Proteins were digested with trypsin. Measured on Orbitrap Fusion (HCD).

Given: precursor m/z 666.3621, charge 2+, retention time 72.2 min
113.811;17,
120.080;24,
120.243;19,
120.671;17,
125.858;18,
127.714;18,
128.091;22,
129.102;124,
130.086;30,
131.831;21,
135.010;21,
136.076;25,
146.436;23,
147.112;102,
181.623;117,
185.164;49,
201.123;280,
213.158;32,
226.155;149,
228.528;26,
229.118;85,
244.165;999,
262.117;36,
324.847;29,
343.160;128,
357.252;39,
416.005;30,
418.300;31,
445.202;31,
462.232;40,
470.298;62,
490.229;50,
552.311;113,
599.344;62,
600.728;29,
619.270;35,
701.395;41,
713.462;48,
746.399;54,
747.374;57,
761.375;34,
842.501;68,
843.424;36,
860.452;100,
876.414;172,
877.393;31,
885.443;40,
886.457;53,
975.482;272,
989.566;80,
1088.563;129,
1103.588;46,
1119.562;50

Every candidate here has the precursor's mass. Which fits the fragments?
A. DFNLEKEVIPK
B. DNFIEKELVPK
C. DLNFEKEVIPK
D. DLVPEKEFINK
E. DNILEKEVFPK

Option C. Ion matches (b and y): 11 for A, 9 for B, 16 for C, 4 for D and 5 for E.

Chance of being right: 0.99
Fragment ions: F immonium (120.080) | y1-H2O (129.102) | y1-NH3 (130.086) | y1 (147.112) | internal-VI-CO (185.164) | a2 (201.123) | internal-VI (213.158) | y2-H2O (226.155) | b2 (229.118) | y2 (244.165) | internal-NF (262.117) | b3 (343.160) | y3 (357.252) | a4 (462.232) | internal-KEVI (470.298) | b4 (490.229) | y9^2 (552.311) | b5 (619.270) | y6 (713.462) | b6 (747.374) | y7 (842.501) | b7 (876.414) | b8 (975.482) | y8 (989.566) | b9 (1088.563) | y9 (1103.588)